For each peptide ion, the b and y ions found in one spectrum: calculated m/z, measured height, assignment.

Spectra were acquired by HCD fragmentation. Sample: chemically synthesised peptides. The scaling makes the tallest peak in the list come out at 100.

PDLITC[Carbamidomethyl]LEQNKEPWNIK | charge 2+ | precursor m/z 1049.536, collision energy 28
657.372: 100 = y5 | 326.171: 92 = b3 | 1441.699: 40 = b12 | 1659.816: 35 = y13 | 943.496: 34 = y15 2+ | 213.087: 30 = b2 | 1285.654: 26 = y10 | 439.255: 24 = b4 | 830.412: 23 = y13 2+ | 374.240: 22 = y3
786.414: 21 = y6 | 1558.768: 21 = y12 | 976.483: 19 = b16 2+ | 919.941: 17 = b15 2+ | 1028.552: 16 = y8 | 700.333: 15 = b6 | 886.954: 14 = y14 2+ | 540.303: 14 = b5 | 942.460: 13 = b8 | 1156.611: 12 = y9
1398.738: 12 = y11 | 813.417: 11 = b7 | 914.509: 10 = y7 | 260.197: 10 = y2 | 1070.519: 8 = b9 | 1312.657: 7 = b11 | 1184.562: 6 = b10 | 147.113: 6 = y1 | 779.888: 6 = y12 2+ | 1001.009: 6 = y16 2+
560.319: 5 = y4 | 862.919: 5 = b14 2+ | 1724.831: 4 = b14 | 1772.900: 4 = y14 | 721.353: 3 = b12 2+

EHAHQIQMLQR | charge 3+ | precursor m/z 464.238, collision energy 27
547.302: 100 = y4 | 675.361: 92 = y5 | 416.262: 50 = y3 | 302.135: 34 = b5 2+ | 603.263: 26 = b5 | 303.178: 24 = y2 | 422.707: 18 = b7 2+ | 788.445: 18 = y6 | 475.205: 17 = b4 | 562.803: 17 = y9 2+
175.119: 16 = y1 | 267.109: 15 = b2 | 358.677: 12 = b6 2+ | 716.347: 10 = b6 | 916.503: 8 = y7 | 527.285: 7 = y8 2+ | 338.146: 7 = b3 | 844.406: 4 = b7 | 488.227: 3 = b8 2+ | 631.333: 3 = y10 2+
338.184: 2 = y5 2+ | 208.634: 2 = y3 2+ | 394.726: 2 = y6 2+ | 274.155: 1 = y4 2+ | 458.755: 1 = y7 2+ | 975.447: 1 = b8 | 544.769: 1 = b9 2+ | 1053.562: 1 = y8

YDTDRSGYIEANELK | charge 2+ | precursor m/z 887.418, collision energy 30
748.373: 100 = y13 2+ | 1514.639: 84 = b13 | 260.197: 77 = y2 | 1200.517: 74 = b10 | 147.113: 60 = y1 | 1071.474: 53 = b9 | 757.823: 48 = b13 2+ | 1271.554: 47 = b11 | 640.336: 41 = y11 2+ | 958.390: 40 = b8
1385.597: 39 = b12 | 574.320: 33 = y5 | 600.762: 31 = b10 2+ | 1627.724: 28 = b14 | 703.362: 21 = y6 | 503.282: 20 = y4 | 636.281: 20 = b11 2+ | 389.239: 17 = y3 | 693.302: 16 = b12 2+ | 651.273: 12 = b5
279.098: 11 = b2 | 1123.563: 11 = y10 | 816.446: 9 = y7 | 795.327: 9 = b7 | 536.241: 8 = b9 2+ | 805.886: 8 = y14 2+ | 738.305: 7 = b6 | 1036.531: 6 = y9 | 814.365: 5 = b14 2+ | 697.849: 4 = y12 2+
479.699: 2 = b8 2+ | 979.509: 2 = y8 | 380.145: 2 = b3 | 1495.739: 1 = y13 | 398.167: 1 = b7 2+

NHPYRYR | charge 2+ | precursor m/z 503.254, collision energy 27
252.109: 100 = b2 | 754.399: 93 = y5 | 377.703: 31 = y5 2+ | 446.233: 24 = y6 2+ | 175.119: 19 = y1 | 831.390: 9 = b6 | 668.326: 6 = b5 | 338.182: 5 = y2 | 657.347: 2 = y4 | 349.162: 1 = b3

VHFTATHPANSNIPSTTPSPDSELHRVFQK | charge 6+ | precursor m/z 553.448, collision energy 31
639.305: 100 = b12 2+ | 237.135: 98 = b2 | 678.357: 86 = y11 2+ | 770.399: 71 = y13 2+ | 452.574: 31 = y11 3+ | 582.283: 28 = b11 2+ | 538.767: 27 = b10 2+ | 572.317: 25 = y9 2+ | 384.203: 22 = b3 | 629.831: 19 = y10 2+
642.662: 19 = y17 3+ | 914.963: 18 = y16 2+ | 695.847: 17 = b13 2+ | 721.873: 17 = y12 2+ | 625.311: 15 = b18 3+ | 820.923: 15 = y14 2+ | 147.113: 13 = y1 | 794.394: 13 = b7 | 871.447: 13 = y15 2+ | 513.935: 11 = y13 3+
481.746: 10 = b9 2+ | 814.468: 10 = y6 | 1143.627: 7 = y9 | 657.336: 7 = b6 | 677.409: 7 = y5 | 556.288: 6 = b5 | 1355.707: 6 = y11 | 464.280: 5 = y7 2+ | 397.701: 5 = b7 2+ | 275.171: 5 = y2
485.251: 4 = b4 | 680.357: 4 = y18 3+ | 422.240: 4 = y3 | 547.618: 3 = y14 3+ | 718.371: 3 = y19 3+ | 1277.602: 3 = b12 | 1539.791: 3 = y13 | 891.447: 3 = b8 | 1014.500: 2 = b28 3+ | 446.227: 2 = b8 2+
1056.595: 2 = y8 | 1390.686: 2 = b13 | 744.373: 2 = b14 2+ | 838.413: 2 = b16 2+